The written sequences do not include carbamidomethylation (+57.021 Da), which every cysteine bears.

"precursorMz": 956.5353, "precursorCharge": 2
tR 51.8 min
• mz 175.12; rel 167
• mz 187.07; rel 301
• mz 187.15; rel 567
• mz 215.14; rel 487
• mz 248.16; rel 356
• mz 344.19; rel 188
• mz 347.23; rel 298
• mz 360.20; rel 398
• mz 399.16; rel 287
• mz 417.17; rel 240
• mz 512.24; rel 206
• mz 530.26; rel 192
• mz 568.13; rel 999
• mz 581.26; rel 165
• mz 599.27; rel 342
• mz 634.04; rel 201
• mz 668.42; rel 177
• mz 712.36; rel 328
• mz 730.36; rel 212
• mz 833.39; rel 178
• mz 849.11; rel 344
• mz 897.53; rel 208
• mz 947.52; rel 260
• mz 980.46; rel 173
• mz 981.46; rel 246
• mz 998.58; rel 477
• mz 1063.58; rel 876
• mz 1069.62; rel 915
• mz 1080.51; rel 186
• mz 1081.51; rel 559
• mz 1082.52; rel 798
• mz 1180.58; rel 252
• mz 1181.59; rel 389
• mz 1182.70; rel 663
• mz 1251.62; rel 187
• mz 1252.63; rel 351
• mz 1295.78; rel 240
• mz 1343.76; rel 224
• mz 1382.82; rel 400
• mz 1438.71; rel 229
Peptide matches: {"ETGELSLLATTQHAIVTK": "99%"}
Chemical formula: C83H142N22O29; Calculated monoisotopic mass: 1911.0313 Da; Precursor mass error: +12.9 ppm; Intensity explained: 39%; Precursor neutral mass: 1911.056 Da; Stretches of unproven order: E1-E4, T11-Q12, H13-I15, T17-K18
Peak assignments:
m/z 1069.62: y10
m/z 1182.70: y11
m/z 998.58: y9
m/z 1382.82: y13
m/z 248.16: y2
m/z 599.27: b6-H2O
m/z 712.36: b7-H2O
m/z 187.07: int(GE)
m/z 347.23: y3
m/z 399.16: b4-H2O
m/z 417.17: b4
m/z 1295.78: y12
m/z 897.53: y8
m/z 512.24: b5-H2O
m/z 530.26: b5
m/z 668.42: y6

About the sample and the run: Conditions of this sample: material: bacterial cells; medium: meat simulation medium; time: exponential growth phase. Peptides were produced with trypsin as the protease. Acquired on Q Exactive HF-X with HCD.